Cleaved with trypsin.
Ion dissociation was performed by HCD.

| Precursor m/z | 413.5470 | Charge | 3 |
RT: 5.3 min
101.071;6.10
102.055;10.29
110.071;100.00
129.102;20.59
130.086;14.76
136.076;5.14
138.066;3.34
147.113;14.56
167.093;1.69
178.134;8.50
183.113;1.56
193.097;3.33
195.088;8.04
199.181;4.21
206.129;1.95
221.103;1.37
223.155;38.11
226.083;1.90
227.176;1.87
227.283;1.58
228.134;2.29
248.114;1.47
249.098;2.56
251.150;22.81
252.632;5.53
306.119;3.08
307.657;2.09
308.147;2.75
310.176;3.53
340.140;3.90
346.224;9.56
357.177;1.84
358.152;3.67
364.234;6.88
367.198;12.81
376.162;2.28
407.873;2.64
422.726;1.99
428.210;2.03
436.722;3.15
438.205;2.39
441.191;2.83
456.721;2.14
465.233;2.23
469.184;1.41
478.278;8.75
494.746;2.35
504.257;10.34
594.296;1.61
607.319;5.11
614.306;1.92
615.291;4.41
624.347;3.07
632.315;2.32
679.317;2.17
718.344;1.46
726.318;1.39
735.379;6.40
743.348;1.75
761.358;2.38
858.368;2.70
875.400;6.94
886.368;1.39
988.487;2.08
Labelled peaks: y1 147.11, y2 310.18, y3 367.20, y4 504.26, y4 2+ 252.63, y5 632.32, y6 761.36, y7 875.40, y7 2+ 438.21, y8 988.49, y8 2+ 494.75, b2 251.15, b3 364.23, b4 478.28, b5 607.32, b6 735.38, b7 2+ 436.72, b8 2+ 465.23, y1-H2O 129.10, y1-NH3 130.09, y5-NH3 615.29, y5-NH3 2+ 308.15, y6-H2O 743.35, y7-NH3 858.37, b3-H2O 346.22, b7-NH3 2+ 428.21, b8-NH3 2+ 456.72, a2 223.16, p-NH3 3+ 407.87, int. HG-CO 167.09, int. HG 195.09, int. IL-CO 199.18, int. IL 227.18, int. LN 228.13, int. LNE 357.18, int. HGY 358.15, immonium Q 101.07, immonium E 102.06, immonium H 110.07, immonium Y 136.08
Rank 1: HILNEQHGYK
Match probability: 0.99
Modified residues: none
Elemental formula: C55H83N17O16
Monoisotopic mass: 1237.6204 Da
Share of listed intensity explained: 86%
Precursor neutral mass: 1237.619 Da